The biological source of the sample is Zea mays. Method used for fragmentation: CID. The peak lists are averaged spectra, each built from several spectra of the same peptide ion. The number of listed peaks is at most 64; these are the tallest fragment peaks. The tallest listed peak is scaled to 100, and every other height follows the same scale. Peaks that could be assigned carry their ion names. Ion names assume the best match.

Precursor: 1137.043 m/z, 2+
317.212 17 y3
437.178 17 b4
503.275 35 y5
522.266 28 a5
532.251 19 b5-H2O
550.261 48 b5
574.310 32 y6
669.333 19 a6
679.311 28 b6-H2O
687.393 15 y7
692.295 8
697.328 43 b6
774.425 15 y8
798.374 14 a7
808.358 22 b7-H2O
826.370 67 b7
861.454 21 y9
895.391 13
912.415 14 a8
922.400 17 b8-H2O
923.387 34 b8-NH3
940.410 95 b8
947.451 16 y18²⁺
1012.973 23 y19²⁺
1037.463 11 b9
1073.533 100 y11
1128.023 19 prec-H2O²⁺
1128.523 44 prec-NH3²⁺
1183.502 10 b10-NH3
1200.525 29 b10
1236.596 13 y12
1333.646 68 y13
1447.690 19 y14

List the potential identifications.
FTMGLFENPYPDSSLAGELGK - secure